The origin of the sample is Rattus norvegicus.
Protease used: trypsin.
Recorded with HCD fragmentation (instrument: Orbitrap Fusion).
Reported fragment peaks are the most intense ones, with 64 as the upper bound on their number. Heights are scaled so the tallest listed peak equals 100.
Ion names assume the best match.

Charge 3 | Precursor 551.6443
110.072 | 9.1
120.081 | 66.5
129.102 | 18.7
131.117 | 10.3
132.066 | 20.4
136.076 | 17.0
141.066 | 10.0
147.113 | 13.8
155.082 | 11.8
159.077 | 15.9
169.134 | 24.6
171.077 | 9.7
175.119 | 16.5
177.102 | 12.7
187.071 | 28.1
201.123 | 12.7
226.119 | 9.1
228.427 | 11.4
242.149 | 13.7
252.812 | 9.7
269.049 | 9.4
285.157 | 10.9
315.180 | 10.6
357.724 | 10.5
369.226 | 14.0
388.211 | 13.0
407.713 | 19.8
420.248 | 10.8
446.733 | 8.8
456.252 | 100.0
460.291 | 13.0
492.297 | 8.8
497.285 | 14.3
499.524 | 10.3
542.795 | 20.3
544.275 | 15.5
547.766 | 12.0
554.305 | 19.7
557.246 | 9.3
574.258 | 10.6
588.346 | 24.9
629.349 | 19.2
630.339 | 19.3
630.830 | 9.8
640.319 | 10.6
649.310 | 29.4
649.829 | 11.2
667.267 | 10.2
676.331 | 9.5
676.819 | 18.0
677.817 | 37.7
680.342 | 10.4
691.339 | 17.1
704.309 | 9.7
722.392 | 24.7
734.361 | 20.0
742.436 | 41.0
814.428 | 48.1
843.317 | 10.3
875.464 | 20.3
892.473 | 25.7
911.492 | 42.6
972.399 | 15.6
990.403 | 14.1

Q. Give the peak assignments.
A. 175.119 -> y1, 460.291 -> y4, 588.346 -> y5, 814.428 -> y7, 911.492 -> y8, 456.252 -> y8^2+, 242.149 -> b2, 492.297 -> b4, 629.349 -> b5, 315.180 -> b5^2+, 742.436 -> b6, 420.248 -> b7^2+, 388.211 -> int LHH, 110.072 -> immonium H

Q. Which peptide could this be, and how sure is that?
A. LQLHHLPPEQLATR (near certain)

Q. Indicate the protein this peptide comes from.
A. Succinate dehydrogenase [ubiquinone] flavoprotein subunit, mitochondrial (Sdha, Q920L2), residues 358 to 371.

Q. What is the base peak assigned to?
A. The peak at m/z 456.252 comes from y8^2+, that is, the last 8 residues (PPEQLATR), charge 2+.

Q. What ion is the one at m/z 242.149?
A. At m/z 242.149 the ion is b2, which denotes the first 2 residues (LQ), charge 1+.